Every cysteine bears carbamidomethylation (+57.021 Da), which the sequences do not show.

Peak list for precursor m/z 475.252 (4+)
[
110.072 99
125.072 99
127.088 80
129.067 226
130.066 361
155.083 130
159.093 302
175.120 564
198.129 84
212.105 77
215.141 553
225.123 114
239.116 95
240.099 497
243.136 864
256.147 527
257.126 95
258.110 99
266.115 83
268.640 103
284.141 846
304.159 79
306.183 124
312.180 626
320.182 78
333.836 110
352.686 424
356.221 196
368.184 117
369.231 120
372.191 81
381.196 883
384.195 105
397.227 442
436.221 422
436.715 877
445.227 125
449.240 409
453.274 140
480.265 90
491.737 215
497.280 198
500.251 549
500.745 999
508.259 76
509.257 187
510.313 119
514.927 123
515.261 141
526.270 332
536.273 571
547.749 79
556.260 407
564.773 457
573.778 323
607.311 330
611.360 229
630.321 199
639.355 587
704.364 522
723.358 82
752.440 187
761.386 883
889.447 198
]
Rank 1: LELPWLEQQGPASHHR (confident)
Matched intensity: 86%
Backbone bonds with an ion: 14 of 15
Source protein: Gastrin (GAST, P01350)
Position in protein: 42-57
Taxon: Homo sapiens
Observed mass: 1896.979 Da
Peak identities: 175.120 -> y1 | 312.180 -> y2 | 449.240 -> y3 | 225.123 -> y3(2+) | 536.273 -> y4 | 268.640 -> y4(2+) | 607.311 -> y5 | 304.159 -> y5(2+) | 704.364 -> y6 | 352.686 -> y6(2+) | 761.386 -> y7 | 381.196 -> y7(2+) | 889.447 -> y8 | 445.227 -> y8(2+) | 509.257 -> y9(2+) | 573.778 -> y10(2+) | 630.321 -> y11(2+) | 723.358 -> y12(2+) | 514.927 -> y13(3+) | 243.136 -> b2 | 356.221 -> b3 | 453.274 -> b4 | 639.355 -> b5 | 752.440 -> b6 | 372.191 -> y7-H2O(2+) | 436.221 -> y8-H2O(2+) | 436.715 -> y8-NH3(2+) | 500.251 -> y9-H2O(2+) | 500.745 -> y9-NH3(2+) | 564.773 -> y10-H2O(2+) | 215.141 -> a2 | 611.360 -> a5 | 127.088 -> GP-CO internal | 155.083 -> GP internal | 240.099 -> EQ-H2O internal | 256.147 -> PW-CO internal | 257.126 -> QQ internal | 258.110 -> EQ internal | 284.141 -> PW internal | 397.227 -> LPW internal | 510.313 -> LPWL internal | 526.270 -> ELPW internal | 110.072 -> immonium H | 159.093 -> immonium W | 515.261 -> y13(3+) isotope

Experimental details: The sample was sourced from Homo sapiens. Fragmented by HCD.